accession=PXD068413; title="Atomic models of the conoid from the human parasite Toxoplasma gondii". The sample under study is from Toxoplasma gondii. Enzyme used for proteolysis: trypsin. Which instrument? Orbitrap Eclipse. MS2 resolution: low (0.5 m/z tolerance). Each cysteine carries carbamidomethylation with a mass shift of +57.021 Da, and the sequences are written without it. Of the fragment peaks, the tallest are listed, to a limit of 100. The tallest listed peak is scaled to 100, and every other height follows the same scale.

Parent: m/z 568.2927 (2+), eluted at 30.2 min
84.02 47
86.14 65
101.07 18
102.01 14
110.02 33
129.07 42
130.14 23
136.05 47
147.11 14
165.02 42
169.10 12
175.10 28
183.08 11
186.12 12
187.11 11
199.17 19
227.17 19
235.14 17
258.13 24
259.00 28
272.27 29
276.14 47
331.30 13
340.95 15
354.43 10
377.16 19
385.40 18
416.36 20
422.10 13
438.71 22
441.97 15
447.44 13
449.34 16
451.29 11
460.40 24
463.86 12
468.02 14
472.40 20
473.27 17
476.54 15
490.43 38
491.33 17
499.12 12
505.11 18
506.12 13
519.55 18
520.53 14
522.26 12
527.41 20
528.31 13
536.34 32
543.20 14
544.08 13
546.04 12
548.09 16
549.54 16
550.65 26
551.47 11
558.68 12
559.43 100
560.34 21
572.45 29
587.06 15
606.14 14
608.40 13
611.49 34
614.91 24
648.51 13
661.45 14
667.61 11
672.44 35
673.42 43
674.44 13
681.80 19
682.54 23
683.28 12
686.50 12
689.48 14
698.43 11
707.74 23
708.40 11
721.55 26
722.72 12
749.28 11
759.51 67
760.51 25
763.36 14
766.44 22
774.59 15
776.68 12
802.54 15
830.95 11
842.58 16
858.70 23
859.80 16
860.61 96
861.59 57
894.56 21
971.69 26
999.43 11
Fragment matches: y1 (175.10), y2 (272.27), y3 (385.40), y4 (472.40), y6 (672.44), y7 (759.51), y8 (860.61), b2 (276.14), b3 (377.16), y8-18 (842.58), b2-18 (258.13), immonium L/I (86.14), y7 isotope (760.51), y8 isotope (861.59)
Proposed peptides:
  M[+15.9949]QTSLSSLPR | confident
PTMs: oxidation on M1; Bonds covered: 7 of 9; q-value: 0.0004; Protein match: Uncharacterized protein (TGME49_319510, A0A125YM63); Residues: 81-90; Organism: Toxoplasma gondii